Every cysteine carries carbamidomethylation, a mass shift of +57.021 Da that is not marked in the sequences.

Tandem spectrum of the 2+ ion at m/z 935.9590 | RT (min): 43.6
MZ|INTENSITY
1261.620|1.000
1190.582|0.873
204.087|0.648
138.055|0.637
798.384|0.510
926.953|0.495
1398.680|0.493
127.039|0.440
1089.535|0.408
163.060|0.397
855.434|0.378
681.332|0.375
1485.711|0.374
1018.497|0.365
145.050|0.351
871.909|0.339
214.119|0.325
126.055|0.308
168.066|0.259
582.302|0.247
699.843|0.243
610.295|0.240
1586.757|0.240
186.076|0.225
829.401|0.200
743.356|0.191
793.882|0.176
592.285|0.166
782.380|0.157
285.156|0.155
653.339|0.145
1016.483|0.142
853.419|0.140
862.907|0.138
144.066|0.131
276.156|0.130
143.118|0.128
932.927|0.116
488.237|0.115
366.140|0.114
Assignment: GGVATSHATAYGGPRPDEK [99%]
Theoretical neutral mass: 1869.8969 Da
Error: +3.5 ppm
From protein: Cuticle protein (101746215, A0A8R1WLL5)
Location: 229-247
Taxon: Bombyx mori
Ions assigned:
y2: 276.156
y4: 488.237
y8: 855.434
y9: 1018.497
y10: 1089.535
y11: 1190.582
y12: 1261.620
y13: 1398.680
y13++: 699.843
y14: 1485.711
y14++: 743.356
y15: 1586.757
y15++: 793.882
y16++: 829.401
b3: 214.119
b4: 285.156
b7: 610.295
b8: 681.332
b9: 782.380
b10: 853.419
b11: 1016.483
b17++: 798.384
b18++: 862.907
b7-H2O: 592.285
a7: 582.302
a8: 653.339
prec-H2O++: 926.953

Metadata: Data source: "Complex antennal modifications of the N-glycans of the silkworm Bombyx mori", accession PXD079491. Species of origin: Bombyx mori. Recorded for this sample: extract: HILIC glycopeptide enrichment, trypsin in-solution digest. The digest was prepared with trypsin. The mass spectrometer used was Q Exactive HF, with HCD as the fragmentation method.